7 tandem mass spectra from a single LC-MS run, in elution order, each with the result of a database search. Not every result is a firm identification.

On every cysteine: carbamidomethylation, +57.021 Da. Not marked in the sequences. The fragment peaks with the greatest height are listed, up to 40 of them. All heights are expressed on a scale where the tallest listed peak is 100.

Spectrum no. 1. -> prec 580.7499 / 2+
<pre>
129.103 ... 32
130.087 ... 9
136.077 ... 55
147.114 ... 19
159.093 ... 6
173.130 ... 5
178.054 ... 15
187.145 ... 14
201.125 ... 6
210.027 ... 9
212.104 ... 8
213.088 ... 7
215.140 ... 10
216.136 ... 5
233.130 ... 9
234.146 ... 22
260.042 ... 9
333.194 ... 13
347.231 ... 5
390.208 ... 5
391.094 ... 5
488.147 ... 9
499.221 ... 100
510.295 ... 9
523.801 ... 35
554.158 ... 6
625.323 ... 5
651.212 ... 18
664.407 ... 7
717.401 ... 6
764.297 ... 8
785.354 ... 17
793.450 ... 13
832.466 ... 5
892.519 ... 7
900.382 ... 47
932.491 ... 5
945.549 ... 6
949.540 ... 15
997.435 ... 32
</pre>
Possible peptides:
#1 YPDCDYISK (prob. 0.99)
Marked peaks:
<pre>
129.103 ... 32 = y1-H2O+
130.087 ... 9 = y1-NH3+
136.077 ... 55 = Imm-Y
147.114 ... 19 = y1+
159.093 ... 6 = unassigned
173.130 ... 5 = int. IS-CO
178.054 ... 15 = unassigned
187.145 ... 14 = unassigned
201.125 ... 6 = int. IS
210.027 ... 9 = unassigned
212.104 ... 8 = unassigned
213.088 ... 7 = int. PD
215.140 ... 10 = unassigned
216.136 ... 5 = y2-H2O+
233.130 ... 9 = a2+
234.146 ... 22 = y2+
260.042 ... 9 = unassigned
333.194 ... 13 = unassigned
347.231 ... 5 = y3+
390.208 ... 5 = unassigned
391.094 ... 5 = int. DCD
488.147 ... 9 = int. PDCD
499.221 ... 100 = y8++
510.295 ... 9 = y4+
523.801 ... 35 = unassigned
554.158 ... 6 = int. DCDY
625.323 ... 5 = y5+
651.212 ... 18 = b5+
664.407 ... 7 = unassigned
717.401 ... 6 = unassigned
764.297 ... 8 = int. PDCDYI
785.354 ... 17 = y6+
793.450 ... 13 = unassigned
832.466 ... 5 = unassigned
892.519 ... 7 = unassigned
900.382 ... 47 = y7+
932.491 ... 5 = unassigned
945.549 ... 6 = unassigned
949.540 ... 15 = unassigned
997.435 ... 32 = y8+
</pre>

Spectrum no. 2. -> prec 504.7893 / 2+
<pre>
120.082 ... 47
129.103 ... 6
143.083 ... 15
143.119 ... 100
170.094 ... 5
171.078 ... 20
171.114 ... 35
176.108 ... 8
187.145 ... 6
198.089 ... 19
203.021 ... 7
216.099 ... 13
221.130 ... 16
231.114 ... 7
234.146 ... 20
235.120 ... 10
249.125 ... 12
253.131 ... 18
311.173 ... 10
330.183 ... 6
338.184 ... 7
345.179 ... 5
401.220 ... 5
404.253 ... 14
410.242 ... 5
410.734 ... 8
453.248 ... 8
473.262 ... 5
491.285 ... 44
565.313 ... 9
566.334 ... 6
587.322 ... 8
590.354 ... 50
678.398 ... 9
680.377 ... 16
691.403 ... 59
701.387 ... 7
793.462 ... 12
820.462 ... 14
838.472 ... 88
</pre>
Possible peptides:
#1 AVFTVSGISK (prob. 0.99)
Marked peaks:
<pre>
120.082 ... 47 = Imm-F
129.103 ... 6 = y1-H2O+
143.083 ... 15 = unassigned
143.119 ... 100 = a2+
170.094 ... 5 = unassigned
171.078 ... 20 = unassigned
171.114 ... 35 = b2+
176.108 ... 8 = unassigned
187.145 ... 6 = unassigned
198.089 ... 19 = unassigned
203.021 ... 7 = unassigned
216.099 ... 13 = unassigned
221.130 ... 16 = int. FT-CO
231.114 ... 7 = int. FT-H2O
234.146 ... 20 = y2+
235.120 ... 10 = unassigned
249.125 ... 12 = int. FT
253.131 ... 18 = unassigned
311.173 ... 10 = unassigned
330.183 ... 6 = unassigned
338.184 ... 7 = unassigned
345.179 ... 5 = int. TVSG
401.220 ... 5 = b4-H2O+
404.253 ... 14 = y4+
410.242 ... 5 = unassigned
410.734 ... 8 = y8-H2O++
453.248 ... 8 = unassigned
473.262 ... 5 = unassigned
491.285 ... 44 = y5+
565.313 ... 9 = unassigned
566.334 ... 6 = unassigned
587.322 ... 8 = b6-H2O+
590.354 ... 50 = y6+
678.398 ... 9 = unassigned
680.377 ... 16 = unassigned
691.403 ... 59 = y7+
701.387 ... 7 = unassigned
793.462 ... 12 = unassigned
820.462 ... 14 = y8-H2O+
838.472 ... 88 = y8+
</pre>

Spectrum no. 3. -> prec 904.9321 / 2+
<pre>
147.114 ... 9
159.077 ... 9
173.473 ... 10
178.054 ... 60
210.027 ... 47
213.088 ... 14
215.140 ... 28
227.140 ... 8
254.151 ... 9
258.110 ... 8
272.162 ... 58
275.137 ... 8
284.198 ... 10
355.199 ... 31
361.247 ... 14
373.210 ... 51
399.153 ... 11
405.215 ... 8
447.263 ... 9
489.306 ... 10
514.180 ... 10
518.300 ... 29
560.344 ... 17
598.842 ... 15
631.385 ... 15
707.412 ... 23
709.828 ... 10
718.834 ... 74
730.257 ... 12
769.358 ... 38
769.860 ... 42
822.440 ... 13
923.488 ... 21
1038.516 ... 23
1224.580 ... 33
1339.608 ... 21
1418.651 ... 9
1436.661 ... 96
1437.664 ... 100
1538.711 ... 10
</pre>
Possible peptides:
#1 TGITPDGEDTDFAQTLK (prob. 0.99)
Marked peaks:
<pre>
147.114 ... 9 = y1+
159.077 ... 9 = b2+
173.473 ... 10 = unassigned
178.054 ... 60 = unassigned
210.027 ... 47 = unassigned
213.088 ... 14 = int. PD
215.140 ... 28 = int. IT
227.140 ... 8 = unassigned
254.151 ... 9 = b3-H2O+
258.110 ... 8 = unassigned
272.162 ... 58 = b3+
275.137 ... 8 = unassigned
284.198 ... 10 = unassigned
355.199 ... 31 = b4-H2O+
361.247 ... 14 = y3+
373.210 ... 51 = b4+
399.153 ... 11 = int. PDGE
405.215 ... 8 = unassigned
447.263 ... 9 = unassigned
489.306 ... 10 = y4+
514.180 ... 10 = int. PDGED
518.300 ... 29 = unassigned
560.344 ... 17 = y5+
598.842 ... 15 = unassigned
631.385 ... 15 = unassigned
707.412 ... 23 = y6+
709.828 ... 10 = y13-H2O++
718.834 ... 74 = y13++
730.257 ... 12 = unassigned
769.358 ... 38 = y14++
769.860 ... 42 = y14++ 13C
822.440 ... 13 = y7+
923.488 ... 21 = y8+
1038.516 ... 23 = y9+
1224.580 ... 33 = y11+
1339.608 ... 21 = y12+
1418.651 ... 9 = y13-H2O+
1436.661 ... 96 = y13+
1437.664 ... 100 = y13+ 13C
1538.711 ... 10 = unassigned
</pre>

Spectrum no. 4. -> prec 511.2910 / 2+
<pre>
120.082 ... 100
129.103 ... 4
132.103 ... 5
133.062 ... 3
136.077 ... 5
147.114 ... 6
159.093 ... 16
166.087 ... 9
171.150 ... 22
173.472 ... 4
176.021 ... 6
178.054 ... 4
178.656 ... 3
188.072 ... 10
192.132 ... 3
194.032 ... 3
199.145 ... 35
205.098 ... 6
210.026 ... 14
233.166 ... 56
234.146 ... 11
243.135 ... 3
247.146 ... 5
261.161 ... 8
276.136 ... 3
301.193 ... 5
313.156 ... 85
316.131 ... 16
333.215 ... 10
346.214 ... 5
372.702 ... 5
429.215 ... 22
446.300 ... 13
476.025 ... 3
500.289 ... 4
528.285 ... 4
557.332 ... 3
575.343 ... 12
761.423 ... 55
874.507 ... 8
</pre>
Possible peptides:
#1 FLWELVSK (prob. 0.99)
Marked peaks:
<pre>
120.082 ... 100 = Imm-F
129.103 ... 4 = y1-H2O+
132.103 ... 5 = unassigned
133.062 ... 3 = unassigned
136.077 ... 5 = unassigned
147.114 ... 6 = y1+
159.093 ... 16 = Imm-W
166.087 ... 9 = unassigned
171.150 ... 22 = unassigned
173.472 ... 4 = unassigned
176.021 ... 6 = unassigned
178.054 ... 4 = unassigned
178.656 ... 3 = unassigned
188.072 ... 10 = unassigned
192.132 ... 3 = unassigned
194.032 ... 3 = unassigned
199.145 ... 35 = unassigned
205.098 ... 6 = unassigned
210.026 ... 14 = unassigned
233.166 ... 56 = a2+
234.146 ... 11 = y2+
243.135 ... 3 = int. EL
247.146 ... 5 = unassigned
261.161 ... 8 = b2+
276.136 ... 3 = unassigned
301.193 ... 5 = unassigned
313.156 ... 85 = unassigned
316.131 ... 16 = int. WE
333.215 ... 10 = y3+
346.214 ... 5 = unassigned
372.702 ... 5 = y6-NH3++
429.215 ... 22 = int. LWE
446.300 ... 13 = y4+
476.025 ... 3 = unassigned
500.289 ... 4 = unassigned
528.285 ... 4 = int. WELV
557.332 ... 3 = y5-H2O+
575.343 ... 12 = y5+
761.423 ... 55 = y6+
874.507 ... 8 = y7+
</pre>

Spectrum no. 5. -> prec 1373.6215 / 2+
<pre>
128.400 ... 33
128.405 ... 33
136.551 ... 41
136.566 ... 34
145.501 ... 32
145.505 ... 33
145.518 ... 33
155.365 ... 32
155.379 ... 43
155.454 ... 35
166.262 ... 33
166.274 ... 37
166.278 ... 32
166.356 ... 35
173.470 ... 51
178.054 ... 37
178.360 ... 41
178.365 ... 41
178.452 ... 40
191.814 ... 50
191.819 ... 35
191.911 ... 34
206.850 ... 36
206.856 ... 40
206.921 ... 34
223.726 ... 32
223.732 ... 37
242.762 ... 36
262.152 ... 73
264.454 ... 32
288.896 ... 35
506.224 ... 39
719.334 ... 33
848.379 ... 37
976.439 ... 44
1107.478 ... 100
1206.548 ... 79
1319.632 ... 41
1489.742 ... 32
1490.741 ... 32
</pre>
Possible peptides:
#1 TYQSWQQDGYGLIVMQENVEDSR (prob. 0.90)
Marked peaks:
<pre>
128.400 ... 33 = unassigned
128.405 ... 33 = unassigned
136.551 ... 41 = unassigned
136.566 ... 34 = unassigned
145.501 ... 32 = unassigned
145.505 ... 33 = unassigned
145.518 ... 33 = unassigned
155.365 ... 32 = unassigned
155.379 ... 43 = unassigned
155.454 ... 35 = unassigned
166.262 ... 33 = unassigned
166.274 ... 37 = unassigned
166.278 ... 32 = unassigned
166.356 ... 35 = unassigned
173.470 ... 51 = unassigned
178.054 ... 37 = unassigned
178.360 ... 41 = unassigned
178.365 ... 41 = unassigned
178.452 ... 40 = unassigned
191.814 ... 50 = unassigned
191.819 ... 35 = unassigned
191.911 ... 34 = unassigned
206.850 ... 36 = unassigned
206.856 ... 40 = unassigned
206.921 ... 34 = unassigned
223.726 ... 32 = unassigned
223.732 ... 37 = unassigned
242.762 ... 36 = unassigned
262.152 ... 73 = y2+
264.454 ... 32 = unassigned
288.896 ... 35 = unassigned
506.224 ... 39 = y4+
719.334 ... 33 = y6+
848.379 ... 37 = y7+
976.439 ... 44 = y8+
1107.478 ... 100 = y9+
1206.548 ... 79 = y10+
1319.632 ... 41 = y11+
1489.742 ... 32 = y13+
1490.741 ... 32 = y13+ 13C
</pre>

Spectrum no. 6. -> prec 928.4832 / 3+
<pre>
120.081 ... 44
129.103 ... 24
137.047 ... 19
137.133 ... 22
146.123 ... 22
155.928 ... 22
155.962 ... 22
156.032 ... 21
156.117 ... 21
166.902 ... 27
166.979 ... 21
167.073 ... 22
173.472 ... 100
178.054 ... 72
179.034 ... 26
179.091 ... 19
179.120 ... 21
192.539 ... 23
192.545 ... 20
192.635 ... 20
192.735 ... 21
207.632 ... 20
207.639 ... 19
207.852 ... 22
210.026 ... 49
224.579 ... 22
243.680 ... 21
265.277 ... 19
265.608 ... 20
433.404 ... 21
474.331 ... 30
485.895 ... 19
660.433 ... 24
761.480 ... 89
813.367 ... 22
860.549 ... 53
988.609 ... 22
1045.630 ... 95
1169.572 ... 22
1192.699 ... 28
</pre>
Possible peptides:
#1 QTTEEELKQVFEEFGQVTSVTIIK (prob. 0.90)
Marked peaks:
<pre>
120.081 ... 44 = Imm-F
129.103 ... 24 = y1-H2O+
137.047 ... 19 = unassigned
137.133 ... 22 = unassigned
146.123 ... 22 = unassigned
155.928 ... 22 = unassigned
155.962 ... 22 = unassigned
156.032 ... 21 = unassigned
156.117 ... 21 = unassigned
166.902 ... 27 = unassigned
166.979 ... 21 = unassigned
167.073 ... 22 = unassigned
173.472 ... 100 = unassigned
178.054 ... 72 = unassigned
179.034 ... 26 = unassigned
179.091 ... 19 = unassigned
179.120 ... 21 = unassigned
192.539 ... 23 = unassigned
192.545 ... 20 = unassigned
192.635 ... 20 = unassigned
192.735 ... 21 = unassigned
207.632 ... 20 = unassigned
207.639 ... 19 = unassigned
207.852 ... 22 = unassigned
210.026 ... 49 = unassigned
224.579 ... 22 = unassigned
243.680 ... 21 = unassigned
265.277 ... 19 = unassigned
265.608 ... 20 = unassigned
433.404 ... 21 = unassigned
474.331 ... 30 = y4+
485.895 ... 19 = unassigned
660.433 ... 24 = y6+
761.480 ... 89 = y7+
813.367 ... 22 = b7-H2O+
860.549 ... 53 = y8+
988.609 ... 22 = y9+
1045.630 ... 95 = y10+
1169.572 ... 22 = b10-NH3+
1192.699 ... 28 = y11+
</pre>

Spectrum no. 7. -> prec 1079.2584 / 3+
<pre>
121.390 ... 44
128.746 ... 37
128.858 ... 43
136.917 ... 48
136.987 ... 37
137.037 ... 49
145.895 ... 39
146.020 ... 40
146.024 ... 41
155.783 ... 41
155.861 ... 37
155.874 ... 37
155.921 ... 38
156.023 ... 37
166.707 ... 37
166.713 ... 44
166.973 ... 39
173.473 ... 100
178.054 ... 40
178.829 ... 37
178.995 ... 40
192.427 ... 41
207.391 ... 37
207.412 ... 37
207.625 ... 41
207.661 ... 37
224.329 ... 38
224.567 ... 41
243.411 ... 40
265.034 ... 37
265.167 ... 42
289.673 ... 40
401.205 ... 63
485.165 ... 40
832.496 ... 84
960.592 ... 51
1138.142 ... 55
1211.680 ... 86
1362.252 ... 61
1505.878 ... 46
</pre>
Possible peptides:
#1 IATDISNVFGQTELLQGIDFIKPTIFNLK (prob. 0.60)
Marked peaks:
<pre>
121.390 ... 44 = unassigned
128.746 ... 37 = unassigned
128.858 ... 43 = unassigned
136.917 ... 48 = unassigned
136.987 ... 37 = unassigned
137.037 ... 49 = unassigned
145.895 ... 39 = unassigned
146.020 ... 40 = unassigned
146.024 ... 41 = unassigned
155.783 ... 41 = unassigned
155.861 ... 37 = unassigned
155.874 ... 37 = unassigned
155.921 ... 38 = unassigned
156.023 ... 37 = unassigned
166.707 ... 37 = unassigned
166.713 ... 44 = unassigned
166.973 ... 39 = unassigned
173.473 ... 100 = unassigned
178.054 ... 40 = unassigned
178.829 ... 37 = unassigned
178.995 ... 40 = unassigned
192.427 ... 41 = unassigned
207.391 ... 37 = unassigned
207.412 ... 37 = unassigned
207.625 ... 41 = unassigned
207.661 ... 37 = unassigned
224.329 ... 38 = unassigned
224.567 ... 41 = unassigned
243.411 ... 40 = unassigned
265.034 ... 37 = unassigned
265.167 ... 42 = unassigned
289.673 ... 40 = unassigned
401.205 ... 63 = b4+
485.165 ... 40 = unassigned
832.496 ... 84 = y7+
960.592 ... 51 = y8+
1138.142 ... 55 = y20++
1211.680 ... 86 = y21++
1362.252 ... 61 = unassigned
1505.878 ... 46 = y13+
</pre>

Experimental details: The sample was taken from Candidatus Kuenenia stuttgartensis. Digestion enzyme: trypsin. The mass spectrometer used was Orbitrap Fusion, with HCD as the fragmentation method.